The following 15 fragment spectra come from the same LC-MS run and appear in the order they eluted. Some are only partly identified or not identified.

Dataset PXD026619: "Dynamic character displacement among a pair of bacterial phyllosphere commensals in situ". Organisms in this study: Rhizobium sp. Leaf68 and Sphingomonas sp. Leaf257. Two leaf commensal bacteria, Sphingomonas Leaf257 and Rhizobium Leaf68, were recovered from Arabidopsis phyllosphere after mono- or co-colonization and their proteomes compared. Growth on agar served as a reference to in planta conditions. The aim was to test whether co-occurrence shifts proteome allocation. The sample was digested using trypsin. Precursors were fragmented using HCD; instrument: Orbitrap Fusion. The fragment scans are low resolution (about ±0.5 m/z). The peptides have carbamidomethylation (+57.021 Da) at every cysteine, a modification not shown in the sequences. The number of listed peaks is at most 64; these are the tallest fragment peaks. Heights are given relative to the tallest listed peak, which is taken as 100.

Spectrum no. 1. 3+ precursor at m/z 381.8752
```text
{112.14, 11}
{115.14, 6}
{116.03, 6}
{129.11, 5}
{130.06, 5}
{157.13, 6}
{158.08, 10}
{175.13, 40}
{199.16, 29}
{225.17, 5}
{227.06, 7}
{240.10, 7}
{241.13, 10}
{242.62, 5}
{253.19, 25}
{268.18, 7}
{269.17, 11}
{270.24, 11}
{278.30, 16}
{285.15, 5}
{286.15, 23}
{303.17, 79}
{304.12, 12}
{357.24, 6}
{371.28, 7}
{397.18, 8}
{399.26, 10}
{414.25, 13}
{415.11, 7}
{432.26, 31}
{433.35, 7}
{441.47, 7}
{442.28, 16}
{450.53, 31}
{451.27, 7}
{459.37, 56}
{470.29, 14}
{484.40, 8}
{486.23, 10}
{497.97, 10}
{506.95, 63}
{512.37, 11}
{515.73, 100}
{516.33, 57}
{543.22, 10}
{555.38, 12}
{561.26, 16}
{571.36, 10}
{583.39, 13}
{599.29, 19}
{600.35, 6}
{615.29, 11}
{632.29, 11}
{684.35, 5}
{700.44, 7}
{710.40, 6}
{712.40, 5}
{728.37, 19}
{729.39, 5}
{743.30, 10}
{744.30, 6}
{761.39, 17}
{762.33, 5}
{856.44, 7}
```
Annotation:
157.13: y1-18
158.08: y1-17
175.13: y1
199.16: a2
227.06: b2
285.15: y2-18
286.15: y2-17
303.17: y2
414.25: y3-18
432.26: y3
433.35: y3 isotope
459.37: y7^2+
506.95: y8-18^2+
512.37: b4
515.73: y8^2+
543.22: y4-18
561.26: y4
583.39: b5
615.29: y5-17
632.29: y5
712.40: b6
743.30: y6-18
761.39: y6
762.33: y6 isotope
Sequence: LLREAEEQR
How sure: 99%

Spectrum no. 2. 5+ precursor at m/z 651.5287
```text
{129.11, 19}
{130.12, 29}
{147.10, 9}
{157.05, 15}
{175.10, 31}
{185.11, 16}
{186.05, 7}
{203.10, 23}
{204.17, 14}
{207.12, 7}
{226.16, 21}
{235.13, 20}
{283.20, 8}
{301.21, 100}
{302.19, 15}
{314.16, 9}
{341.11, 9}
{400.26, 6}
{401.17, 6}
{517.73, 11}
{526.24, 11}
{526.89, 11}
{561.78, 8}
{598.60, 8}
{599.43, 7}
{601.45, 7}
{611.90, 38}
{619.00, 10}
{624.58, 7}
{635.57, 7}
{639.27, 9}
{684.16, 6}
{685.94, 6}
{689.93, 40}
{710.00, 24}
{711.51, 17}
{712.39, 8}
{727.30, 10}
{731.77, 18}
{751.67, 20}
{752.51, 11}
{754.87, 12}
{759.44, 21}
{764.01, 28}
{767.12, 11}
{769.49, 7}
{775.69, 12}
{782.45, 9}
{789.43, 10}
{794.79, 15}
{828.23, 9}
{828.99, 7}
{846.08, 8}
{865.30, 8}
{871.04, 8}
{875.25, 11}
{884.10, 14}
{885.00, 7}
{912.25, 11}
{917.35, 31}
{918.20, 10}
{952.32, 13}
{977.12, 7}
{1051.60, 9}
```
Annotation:
129.11: y1-18
130.12: y1-17
147.10: y1
175.10: a2
185.11: b2-18
203.10: b2
283.20: y3-18
301.21: y3
314.16: b3-18
400.26: y4
401.17: b4-18
526.24: b16^3+ or y10^2+
611.90: y18^3+
619.00: y12^2+
689.93: y20^3+
711.51: y7
712.39: y7 isotope
775.69: y23^3+
828.23: y25^3+
871.04: y26^3+
917.35: y18^2+
952.32: b28^3+
1051.60: y10
Sequence: TTESPKQTGAGEPHPGNKAEGKPQDPDVVPGK
How sure: 99%

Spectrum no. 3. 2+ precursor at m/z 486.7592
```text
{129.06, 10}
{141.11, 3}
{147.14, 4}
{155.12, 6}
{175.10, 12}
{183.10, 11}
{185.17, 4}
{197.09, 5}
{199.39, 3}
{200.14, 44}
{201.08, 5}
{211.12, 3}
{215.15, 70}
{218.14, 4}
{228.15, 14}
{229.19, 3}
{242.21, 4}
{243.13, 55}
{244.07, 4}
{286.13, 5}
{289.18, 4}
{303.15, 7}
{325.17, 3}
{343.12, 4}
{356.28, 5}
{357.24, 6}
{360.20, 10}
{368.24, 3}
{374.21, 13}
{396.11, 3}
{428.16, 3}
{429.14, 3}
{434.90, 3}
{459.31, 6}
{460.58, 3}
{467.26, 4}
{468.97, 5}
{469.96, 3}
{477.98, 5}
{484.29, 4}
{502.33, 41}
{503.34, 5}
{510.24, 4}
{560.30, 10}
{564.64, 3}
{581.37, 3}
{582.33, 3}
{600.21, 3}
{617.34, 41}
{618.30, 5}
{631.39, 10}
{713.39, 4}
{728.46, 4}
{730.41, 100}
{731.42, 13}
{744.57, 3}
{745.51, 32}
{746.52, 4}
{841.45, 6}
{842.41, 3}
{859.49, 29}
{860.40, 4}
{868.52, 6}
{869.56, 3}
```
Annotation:
175.10: y1
215.15: a2
243.13: b2
286.13: y2-17
303.15: y2
356.28: b3
374.21: y3
484.29: y4-18
502.33: y4
503.34: y4 isotope
581.37: b5-18
582.33: b5-17
617.34: y5
618.30: y5 isotope
713.39: y6-17
730.41: y6
731.42: y6 isotope
841.45: y7-18
859.49: y7
860.40: y7 isotope
Sequence: IELDQAQR
How sure: 99%

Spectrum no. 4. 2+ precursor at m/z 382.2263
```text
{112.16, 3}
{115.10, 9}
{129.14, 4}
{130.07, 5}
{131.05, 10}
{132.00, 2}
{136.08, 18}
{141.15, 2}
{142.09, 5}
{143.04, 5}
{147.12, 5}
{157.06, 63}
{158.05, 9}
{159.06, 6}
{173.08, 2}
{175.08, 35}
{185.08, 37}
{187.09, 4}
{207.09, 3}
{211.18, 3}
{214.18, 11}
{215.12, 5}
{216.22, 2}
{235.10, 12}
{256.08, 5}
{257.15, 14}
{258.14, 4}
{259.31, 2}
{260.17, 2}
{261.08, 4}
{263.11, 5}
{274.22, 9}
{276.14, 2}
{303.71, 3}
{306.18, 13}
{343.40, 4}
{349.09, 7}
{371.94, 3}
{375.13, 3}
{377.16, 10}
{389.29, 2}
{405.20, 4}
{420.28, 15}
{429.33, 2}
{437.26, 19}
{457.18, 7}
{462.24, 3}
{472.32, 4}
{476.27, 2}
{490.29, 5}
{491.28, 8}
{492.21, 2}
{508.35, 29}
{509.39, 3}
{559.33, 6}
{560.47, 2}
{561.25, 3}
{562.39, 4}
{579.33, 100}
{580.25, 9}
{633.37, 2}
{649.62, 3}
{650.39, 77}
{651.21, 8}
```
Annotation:
136.08: immonium Y
157.06: a2
175.08: y1
185.08: b2
256.08: b3
257.15: y2-17
274.22: y2
420.28: y3-17
437.26: y3
472.32: b5-18
490.29: b5
491.28: y4-17
492.21: y4-17 isotope
508.35: y4
509.39: y4 isotope
579.33: y5
580.25: y5 isotope
633.37: y6-17
650.39: y6
651.21: y6 isotope
Sequence: IAAAYVR
How sure: 98%

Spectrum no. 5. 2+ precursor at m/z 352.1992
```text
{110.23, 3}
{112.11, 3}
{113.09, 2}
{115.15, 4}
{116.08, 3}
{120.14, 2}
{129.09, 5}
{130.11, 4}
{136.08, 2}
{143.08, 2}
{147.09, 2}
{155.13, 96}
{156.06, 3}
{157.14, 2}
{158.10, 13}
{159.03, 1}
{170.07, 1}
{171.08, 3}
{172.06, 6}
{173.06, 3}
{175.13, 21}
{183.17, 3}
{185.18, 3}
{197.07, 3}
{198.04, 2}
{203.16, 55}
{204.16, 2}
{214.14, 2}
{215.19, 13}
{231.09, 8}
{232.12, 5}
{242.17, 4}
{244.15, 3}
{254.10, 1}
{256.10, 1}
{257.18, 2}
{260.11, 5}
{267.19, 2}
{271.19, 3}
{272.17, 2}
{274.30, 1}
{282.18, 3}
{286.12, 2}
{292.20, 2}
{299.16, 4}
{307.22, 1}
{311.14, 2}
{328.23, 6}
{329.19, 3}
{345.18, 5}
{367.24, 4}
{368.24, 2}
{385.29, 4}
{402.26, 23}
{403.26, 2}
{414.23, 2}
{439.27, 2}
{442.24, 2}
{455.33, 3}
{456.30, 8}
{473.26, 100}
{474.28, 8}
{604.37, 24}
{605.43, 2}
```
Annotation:
158.10: y1-17
175.13: y1
203.16: a2
215.19: y2-17
231.09: b2
232.12: y2
328.23: y3-17
345.18: y3
402.26: y4
403.26: y4 isotope
473.26: y5
474.28: y5 isotope
604.37: y6
605.43: y6 isotope
Sequence: VMAGLGR
How sure: 98%

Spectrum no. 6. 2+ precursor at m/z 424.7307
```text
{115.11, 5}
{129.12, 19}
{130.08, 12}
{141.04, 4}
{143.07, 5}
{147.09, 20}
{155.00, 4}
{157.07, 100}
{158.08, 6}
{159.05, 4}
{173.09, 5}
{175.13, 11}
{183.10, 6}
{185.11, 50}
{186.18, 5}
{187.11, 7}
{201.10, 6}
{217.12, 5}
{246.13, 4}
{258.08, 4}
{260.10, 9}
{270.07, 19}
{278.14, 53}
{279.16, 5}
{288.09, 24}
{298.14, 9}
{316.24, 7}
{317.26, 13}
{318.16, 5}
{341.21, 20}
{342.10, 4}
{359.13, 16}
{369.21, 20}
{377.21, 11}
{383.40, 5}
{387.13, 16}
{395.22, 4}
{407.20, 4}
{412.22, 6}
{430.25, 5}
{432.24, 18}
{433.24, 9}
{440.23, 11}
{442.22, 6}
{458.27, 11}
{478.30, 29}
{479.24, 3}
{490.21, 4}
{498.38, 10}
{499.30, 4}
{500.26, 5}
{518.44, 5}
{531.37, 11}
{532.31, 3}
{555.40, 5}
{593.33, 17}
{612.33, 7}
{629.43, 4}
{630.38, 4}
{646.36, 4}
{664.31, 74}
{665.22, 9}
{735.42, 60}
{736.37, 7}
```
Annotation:
129.12: y1-18
147.09: y1
157.07: a2
185.11: b2
260.10: y2-18
278.14: y2
359.13: y3-18 or y7-18^2+
377.21: y3
478.30: y4
479.24: y4 isotope
593.33: y5
646.36: y6-18
664.31: y6
665.22: y6 isotope
735.42: y7
736.37: y7 isotope
Sequence: LAADTVMK
How sure: 99%

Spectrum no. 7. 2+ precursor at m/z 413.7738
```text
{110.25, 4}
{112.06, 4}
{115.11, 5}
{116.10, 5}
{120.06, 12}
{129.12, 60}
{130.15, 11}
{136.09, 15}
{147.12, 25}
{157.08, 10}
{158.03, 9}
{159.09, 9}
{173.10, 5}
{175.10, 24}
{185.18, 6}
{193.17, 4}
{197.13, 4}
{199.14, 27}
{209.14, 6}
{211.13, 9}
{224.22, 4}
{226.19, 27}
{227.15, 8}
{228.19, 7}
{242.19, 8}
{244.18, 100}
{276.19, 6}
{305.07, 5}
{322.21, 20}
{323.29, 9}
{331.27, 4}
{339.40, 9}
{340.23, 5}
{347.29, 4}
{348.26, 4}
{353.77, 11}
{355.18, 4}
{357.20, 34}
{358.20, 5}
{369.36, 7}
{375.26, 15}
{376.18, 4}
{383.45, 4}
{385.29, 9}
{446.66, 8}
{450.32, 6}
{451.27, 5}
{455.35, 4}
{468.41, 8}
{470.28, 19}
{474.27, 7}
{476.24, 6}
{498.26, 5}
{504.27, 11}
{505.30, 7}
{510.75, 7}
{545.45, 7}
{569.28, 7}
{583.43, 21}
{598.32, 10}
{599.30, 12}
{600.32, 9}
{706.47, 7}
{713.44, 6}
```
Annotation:
129.12: y1-18
147.12: y1
199.14: a2
209.14: b2-18
226.19: y2-18
244.18: y2
355.18: b3
357.20: y6^2+
450.32: b4-18
455.35: y4-17
468.41: b4
583.43: b5
713.44: y6
Sequence: ILKLDPK
How sure: 60%
Not ruled out: LLKLDPK [20%]; other [20%]
I/L variants: identical fragment masses.

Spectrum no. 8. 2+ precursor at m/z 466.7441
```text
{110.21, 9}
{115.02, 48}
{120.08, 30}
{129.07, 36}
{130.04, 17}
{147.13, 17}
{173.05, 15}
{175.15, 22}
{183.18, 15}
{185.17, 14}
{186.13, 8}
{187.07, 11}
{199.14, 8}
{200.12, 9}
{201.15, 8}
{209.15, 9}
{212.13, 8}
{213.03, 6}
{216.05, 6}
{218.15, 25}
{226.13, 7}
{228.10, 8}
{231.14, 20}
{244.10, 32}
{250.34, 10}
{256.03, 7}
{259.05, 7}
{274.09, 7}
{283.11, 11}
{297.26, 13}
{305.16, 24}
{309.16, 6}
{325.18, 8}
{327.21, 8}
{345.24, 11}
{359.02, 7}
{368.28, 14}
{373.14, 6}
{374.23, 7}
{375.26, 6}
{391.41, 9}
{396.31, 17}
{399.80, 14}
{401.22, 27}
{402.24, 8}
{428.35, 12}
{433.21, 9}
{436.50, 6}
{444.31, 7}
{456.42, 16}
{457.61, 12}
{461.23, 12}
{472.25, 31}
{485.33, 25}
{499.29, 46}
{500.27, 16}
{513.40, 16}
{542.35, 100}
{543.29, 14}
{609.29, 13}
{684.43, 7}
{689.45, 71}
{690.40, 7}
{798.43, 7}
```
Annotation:
115.02: b2
120.08: immonium F
129.07: y1-18
147.13: y1
200.12: y2-18
216.05: a3
218.15: y2
226.13: b3-18
244.10: b3
345.24: y7^2+
373.14: b4-18
428.35: y4
485.33: y5
542.35: y6
543.29: y6 isotope
689.45: y7
690.40: y7 isotope
Sequence: GGEFGGPIAK
How sure: 95%

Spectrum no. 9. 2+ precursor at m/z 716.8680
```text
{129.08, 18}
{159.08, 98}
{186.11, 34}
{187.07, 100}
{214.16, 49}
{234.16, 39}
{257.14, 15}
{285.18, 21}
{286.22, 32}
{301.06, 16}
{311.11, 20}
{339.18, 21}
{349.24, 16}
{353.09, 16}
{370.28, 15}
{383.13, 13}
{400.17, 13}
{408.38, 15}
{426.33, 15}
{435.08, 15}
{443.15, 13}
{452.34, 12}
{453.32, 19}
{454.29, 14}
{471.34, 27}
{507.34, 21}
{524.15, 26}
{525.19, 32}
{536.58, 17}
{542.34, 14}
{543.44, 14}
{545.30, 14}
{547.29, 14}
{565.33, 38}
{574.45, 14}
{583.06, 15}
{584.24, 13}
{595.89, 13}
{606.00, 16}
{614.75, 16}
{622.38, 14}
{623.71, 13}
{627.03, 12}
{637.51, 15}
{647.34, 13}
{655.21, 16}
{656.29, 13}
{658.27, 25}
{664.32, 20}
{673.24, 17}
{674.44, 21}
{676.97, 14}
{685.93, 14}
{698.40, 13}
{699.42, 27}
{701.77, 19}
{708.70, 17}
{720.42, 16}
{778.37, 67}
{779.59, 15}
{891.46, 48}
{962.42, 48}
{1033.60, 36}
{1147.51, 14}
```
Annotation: no ion series assigned
Sequence: unknown

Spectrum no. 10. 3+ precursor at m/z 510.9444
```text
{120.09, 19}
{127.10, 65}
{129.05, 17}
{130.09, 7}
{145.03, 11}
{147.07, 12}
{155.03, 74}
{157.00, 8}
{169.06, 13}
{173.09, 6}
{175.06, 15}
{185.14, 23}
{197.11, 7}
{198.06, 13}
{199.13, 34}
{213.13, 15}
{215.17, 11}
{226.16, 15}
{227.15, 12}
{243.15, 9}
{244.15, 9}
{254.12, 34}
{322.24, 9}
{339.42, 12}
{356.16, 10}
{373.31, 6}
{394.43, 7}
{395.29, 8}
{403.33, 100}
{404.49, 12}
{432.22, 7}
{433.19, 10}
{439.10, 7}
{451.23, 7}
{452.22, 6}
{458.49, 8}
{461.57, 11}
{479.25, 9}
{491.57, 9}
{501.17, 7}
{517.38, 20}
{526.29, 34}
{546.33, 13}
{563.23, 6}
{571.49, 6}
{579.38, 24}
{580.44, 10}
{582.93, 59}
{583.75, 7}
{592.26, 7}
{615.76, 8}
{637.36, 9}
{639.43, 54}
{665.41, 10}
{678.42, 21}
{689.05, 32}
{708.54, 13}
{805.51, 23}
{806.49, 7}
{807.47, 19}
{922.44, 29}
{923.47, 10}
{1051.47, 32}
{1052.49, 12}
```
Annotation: no ion series assigned
Sequence: unassigned

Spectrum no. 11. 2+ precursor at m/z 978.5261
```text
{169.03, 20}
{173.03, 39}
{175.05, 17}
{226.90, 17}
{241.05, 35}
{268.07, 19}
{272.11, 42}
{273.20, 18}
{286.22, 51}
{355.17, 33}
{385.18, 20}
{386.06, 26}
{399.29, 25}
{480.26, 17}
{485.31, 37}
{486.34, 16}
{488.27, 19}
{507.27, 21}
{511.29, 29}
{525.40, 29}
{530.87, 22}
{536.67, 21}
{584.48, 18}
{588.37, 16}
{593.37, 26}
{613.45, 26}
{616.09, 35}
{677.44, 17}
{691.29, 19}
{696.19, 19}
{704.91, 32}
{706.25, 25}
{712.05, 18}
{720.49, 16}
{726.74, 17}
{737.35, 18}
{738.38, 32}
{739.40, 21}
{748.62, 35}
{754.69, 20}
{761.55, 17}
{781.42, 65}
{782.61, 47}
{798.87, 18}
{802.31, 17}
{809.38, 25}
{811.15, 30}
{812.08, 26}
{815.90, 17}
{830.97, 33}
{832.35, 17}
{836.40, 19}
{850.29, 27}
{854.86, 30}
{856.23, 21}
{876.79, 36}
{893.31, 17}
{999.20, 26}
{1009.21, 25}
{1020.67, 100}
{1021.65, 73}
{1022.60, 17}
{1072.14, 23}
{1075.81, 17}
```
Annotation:
173.03: b2
175.05: y1
268.07: b3-18
272.11: y2
286.22: b3
385.18: y3
399.29: b4
525.40: b6-18
613.45: y5
706.25: b7
781.42: y7
1020.67: y10
1021.65: y10 isotope
Sequence: TALLSGYTEPAAPAEVLPR
How sure: 99%

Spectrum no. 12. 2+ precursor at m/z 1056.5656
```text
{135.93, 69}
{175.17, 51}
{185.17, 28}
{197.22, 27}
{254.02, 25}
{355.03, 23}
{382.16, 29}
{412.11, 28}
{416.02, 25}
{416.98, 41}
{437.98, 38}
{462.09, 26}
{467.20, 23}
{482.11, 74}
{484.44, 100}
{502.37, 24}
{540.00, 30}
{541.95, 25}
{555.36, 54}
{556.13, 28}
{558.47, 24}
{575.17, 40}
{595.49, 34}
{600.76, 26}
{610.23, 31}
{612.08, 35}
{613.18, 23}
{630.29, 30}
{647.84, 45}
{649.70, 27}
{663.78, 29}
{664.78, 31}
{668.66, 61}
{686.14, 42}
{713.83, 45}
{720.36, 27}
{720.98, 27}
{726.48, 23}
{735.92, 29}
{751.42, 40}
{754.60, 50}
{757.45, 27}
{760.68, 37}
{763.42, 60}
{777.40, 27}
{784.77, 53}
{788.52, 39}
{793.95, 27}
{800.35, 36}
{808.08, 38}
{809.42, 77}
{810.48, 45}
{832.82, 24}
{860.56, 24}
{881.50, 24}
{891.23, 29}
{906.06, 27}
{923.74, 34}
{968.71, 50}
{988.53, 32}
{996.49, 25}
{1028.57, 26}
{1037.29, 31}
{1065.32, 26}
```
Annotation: no ion series assigned
Sequence: no peptide assigned

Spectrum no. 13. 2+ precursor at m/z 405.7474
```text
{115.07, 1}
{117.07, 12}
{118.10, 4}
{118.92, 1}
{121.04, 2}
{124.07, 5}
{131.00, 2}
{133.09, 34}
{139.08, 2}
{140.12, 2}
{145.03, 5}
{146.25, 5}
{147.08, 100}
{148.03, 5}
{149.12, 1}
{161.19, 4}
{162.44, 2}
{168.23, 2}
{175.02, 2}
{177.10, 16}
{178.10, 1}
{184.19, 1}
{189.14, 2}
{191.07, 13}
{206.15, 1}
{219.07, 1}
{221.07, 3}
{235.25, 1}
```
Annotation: no ion series assigned
Sequence: unassigned

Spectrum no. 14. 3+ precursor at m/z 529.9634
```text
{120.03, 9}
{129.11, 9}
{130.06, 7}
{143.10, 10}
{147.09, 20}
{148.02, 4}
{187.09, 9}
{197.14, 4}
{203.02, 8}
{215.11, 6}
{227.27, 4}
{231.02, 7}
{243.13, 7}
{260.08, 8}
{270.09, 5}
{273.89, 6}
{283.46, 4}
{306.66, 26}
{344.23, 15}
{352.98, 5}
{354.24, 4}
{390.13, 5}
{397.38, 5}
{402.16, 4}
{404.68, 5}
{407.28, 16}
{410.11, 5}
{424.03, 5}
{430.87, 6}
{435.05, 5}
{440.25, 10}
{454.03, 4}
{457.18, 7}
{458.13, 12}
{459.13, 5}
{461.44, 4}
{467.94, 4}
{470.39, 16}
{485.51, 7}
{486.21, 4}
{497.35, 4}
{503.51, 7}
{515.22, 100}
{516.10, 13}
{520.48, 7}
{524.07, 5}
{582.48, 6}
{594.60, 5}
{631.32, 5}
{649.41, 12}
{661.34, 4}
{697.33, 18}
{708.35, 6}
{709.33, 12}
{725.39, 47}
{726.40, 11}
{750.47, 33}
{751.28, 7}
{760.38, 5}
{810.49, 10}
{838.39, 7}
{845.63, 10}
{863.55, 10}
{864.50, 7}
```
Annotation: no ion series assigned
Sequence: unassigned

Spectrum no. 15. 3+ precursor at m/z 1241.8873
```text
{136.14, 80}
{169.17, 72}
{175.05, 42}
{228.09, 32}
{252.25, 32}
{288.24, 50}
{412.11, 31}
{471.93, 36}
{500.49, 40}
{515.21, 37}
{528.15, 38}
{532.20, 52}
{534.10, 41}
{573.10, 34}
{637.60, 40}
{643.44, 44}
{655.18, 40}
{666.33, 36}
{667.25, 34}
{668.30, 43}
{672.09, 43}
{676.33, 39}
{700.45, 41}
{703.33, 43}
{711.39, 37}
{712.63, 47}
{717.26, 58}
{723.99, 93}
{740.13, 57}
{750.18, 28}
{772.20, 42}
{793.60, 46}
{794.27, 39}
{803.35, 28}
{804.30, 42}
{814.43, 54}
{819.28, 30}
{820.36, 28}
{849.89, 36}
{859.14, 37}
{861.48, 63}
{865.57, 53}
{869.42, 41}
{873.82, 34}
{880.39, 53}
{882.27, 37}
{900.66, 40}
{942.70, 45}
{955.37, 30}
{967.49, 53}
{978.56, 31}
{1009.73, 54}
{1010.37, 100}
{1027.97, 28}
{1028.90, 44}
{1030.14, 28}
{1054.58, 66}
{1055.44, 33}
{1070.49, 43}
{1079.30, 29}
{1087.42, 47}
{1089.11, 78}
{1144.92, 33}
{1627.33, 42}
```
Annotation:
136.14: immonium Y
175.05: y1
288.24: y2
666.33: y5
880.39: y7
967.49: y8
1054.58: y9
1055.44: y9 isotope
Sequence: CQDLDEQHLFAWVDDEGEANPVTSSDVNTYIR
How sure: 70%
Not ruled out: other [30%]